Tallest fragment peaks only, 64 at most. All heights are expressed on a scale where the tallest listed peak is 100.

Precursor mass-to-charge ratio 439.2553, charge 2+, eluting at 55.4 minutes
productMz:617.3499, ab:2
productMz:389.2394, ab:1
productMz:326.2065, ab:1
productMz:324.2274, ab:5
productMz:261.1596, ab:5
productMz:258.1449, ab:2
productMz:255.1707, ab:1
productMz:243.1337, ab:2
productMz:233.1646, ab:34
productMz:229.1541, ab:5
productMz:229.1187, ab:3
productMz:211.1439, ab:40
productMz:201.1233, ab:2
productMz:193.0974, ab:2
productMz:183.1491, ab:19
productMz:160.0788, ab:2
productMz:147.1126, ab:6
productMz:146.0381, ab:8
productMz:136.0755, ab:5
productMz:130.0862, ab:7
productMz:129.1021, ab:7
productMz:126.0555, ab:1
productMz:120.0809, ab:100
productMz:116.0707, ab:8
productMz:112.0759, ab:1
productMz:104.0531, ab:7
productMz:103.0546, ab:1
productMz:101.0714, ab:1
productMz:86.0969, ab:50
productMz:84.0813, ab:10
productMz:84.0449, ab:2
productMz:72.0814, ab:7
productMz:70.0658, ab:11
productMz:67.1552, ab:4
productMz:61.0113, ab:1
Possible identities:
  FLVELEK, probability 0.70
  other, probability 0.30
Identified fragments: 72.0814 imm(V) | 84.0449 imm(E-H2O) | 84.0813 imm(K-NH3) | 86.0969 imm(L/I) | 120.0809 imm(F) | 129.1021 y1-H2O | 130.0862 y1-NH3 | 147.1126 y1 | 201.1233 internal VE-CO | 229.1187 internal VE | 233.1646 a2 | 243.1337 internal EL | 258.1449 y2-H2O | 261.1596 b2 | 389.2394 y3 | 617.3499 y5

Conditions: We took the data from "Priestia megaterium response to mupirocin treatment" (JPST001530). The sample was taken from Priestia megaterium NBRC 15308 = ATCC 14581. Experimental condition: strain: NBRC 15308 (ATCC 14581). Proteins were subjected to digestion with trypsin. Instrument: Q Exactive.